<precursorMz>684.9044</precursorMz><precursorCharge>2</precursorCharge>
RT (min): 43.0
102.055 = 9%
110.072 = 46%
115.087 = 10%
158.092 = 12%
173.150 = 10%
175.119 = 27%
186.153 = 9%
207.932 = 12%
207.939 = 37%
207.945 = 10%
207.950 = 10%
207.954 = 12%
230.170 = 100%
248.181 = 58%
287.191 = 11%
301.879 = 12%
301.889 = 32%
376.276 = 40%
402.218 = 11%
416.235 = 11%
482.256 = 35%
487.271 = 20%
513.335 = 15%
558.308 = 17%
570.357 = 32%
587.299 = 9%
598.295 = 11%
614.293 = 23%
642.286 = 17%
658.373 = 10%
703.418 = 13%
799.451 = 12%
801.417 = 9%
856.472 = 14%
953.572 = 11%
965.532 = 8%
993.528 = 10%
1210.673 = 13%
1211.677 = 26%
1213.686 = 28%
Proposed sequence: (tmt)-GEAAQLGHK(tmt), near certain, 99%
PTMs: a TMT 6/10/11-plex tag on the N-terminus and a TMT 6/10/11-plex tag on K9 | Molecular formula: C54[13C]8H103N15[15N]2O17 | Calculated monoisotopic mass: 1367.7927 Da | Precursor error: +1.1 ppm | Bonds covered: 7 of 8 | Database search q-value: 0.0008 | Protein: Talin-2 (Tln2, Q71LX4) | Protein positions: 1725-1733 | Species: Mus musculus
Labelled peaks: y1 376.276, y2 513.335, y3 570.357, y7 953.572, b1 287.191, b2 416.235, b3 487.271, b4 558.308, b6 799.451, b7 856.472, b8 993.528, a8 965.532, immonium E 102.055, immonium H 110.072, whole tag 230.170

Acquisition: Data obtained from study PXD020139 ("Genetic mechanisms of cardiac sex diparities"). Sample source (organism): Mus musculus. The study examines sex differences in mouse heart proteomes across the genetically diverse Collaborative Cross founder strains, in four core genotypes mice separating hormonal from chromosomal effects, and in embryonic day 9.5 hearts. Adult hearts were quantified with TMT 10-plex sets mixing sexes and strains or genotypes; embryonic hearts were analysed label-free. Experimental condition: material: heart; mixed conditions: sexes and strains or genotypes in one TMT set; fraction: 3. The protease here was trypsin. Instrument used: Q Exactive HF. Fragmentation used: HCD.